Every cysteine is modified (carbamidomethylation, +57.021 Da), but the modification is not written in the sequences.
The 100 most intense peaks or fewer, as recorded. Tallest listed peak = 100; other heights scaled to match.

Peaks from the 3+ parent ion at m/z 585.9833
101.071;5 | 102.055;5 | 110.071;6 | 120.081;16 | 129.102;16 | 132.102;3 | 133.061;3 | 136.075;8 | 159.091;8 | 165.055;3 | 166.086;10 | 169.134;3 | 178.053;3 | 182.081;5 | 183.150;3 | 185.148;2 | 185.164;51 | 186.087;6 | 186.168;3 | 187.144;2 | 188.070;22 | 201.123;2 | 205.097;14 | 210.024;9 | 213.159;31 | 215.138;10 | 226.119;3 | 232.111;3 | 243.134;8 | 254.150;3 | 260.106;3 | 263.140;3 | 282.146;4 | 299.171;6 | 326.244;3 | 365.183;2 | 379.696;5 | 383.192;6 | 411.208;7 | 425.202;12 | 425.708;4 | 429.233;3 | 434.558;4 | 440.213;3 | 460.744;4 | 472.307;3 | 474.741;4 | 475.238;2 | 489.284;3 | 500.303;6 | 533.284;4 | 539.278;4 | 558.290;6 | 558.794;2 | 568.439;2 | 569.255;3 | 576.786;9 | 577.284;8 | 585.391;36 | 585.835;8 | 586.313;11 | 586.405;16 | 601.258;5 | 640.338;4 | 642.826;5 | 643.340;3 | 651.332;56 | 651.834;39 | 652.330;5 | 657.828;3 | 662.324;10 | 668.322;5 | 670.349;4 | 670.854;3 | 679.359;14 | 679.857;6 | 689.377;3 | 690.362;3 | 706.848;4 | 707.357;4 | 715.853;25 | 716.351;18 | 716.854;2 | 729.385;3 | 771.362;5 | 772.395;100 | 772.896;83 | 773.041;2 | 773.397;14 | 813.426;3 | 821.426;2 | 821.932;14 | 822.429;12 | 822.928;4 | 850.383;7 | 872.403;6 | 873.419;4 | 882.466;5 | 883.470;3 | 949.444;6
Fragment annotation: 772.395: y13(2+), 772.896: y13(2+) M+1, 651.332: y11(2+), 185.164: a2, 651.834: y11(2+) M+1, 213.159: b2, 715.853: y12(2+), 716.351: y12(2+) M+1, 773.397: y13(2+) M+2, 821.932: y14(2+), 205.097: y1, 822.429: y14(2+) M+1, 662.324: y5, 215.138: IE-CO internal, 243.134: IE internal, 159.091: Imm-W, 652.330: y11(2+) M+2, 102.055: Imm-E, 706.848: y12-H2O(2+), 640.338: PTRIGD internal, 533.284: y4, 822.928: y14(2+) M+2, 186.168: a2 M+1, 689.377: b13-H2O(2+), 326.244: b3, 716.854: y12(2+) M+2
Best candidate: IVIEPTRIGDETARW
Probability: 0.99
Theoretical neutral mass: 1754.9315 Da; Mass error: -2.0 ppm; Matched intensity: 55%; Bonds covered: 7 of 14; Source protein: Transmembrane protein 11, mitochondrial (TMEM11, P17152); Taxon: Homo sapiens

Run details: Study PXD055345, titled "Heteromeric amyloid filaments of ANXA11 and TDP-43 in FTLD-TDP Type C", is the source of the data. The sample is from Homo sapiens. The sample: material: prefrontal cortex, sarkosyl-insoluble filament extract; clinical group: FTLD-TDP type C; extract: sarkosyl-insoluble, chymotrypsin digest; fraction: 1. The peptides result from digestion with chymotrypsin. Instrument used: Q Exactive Plus. Fragmentation used: HCD.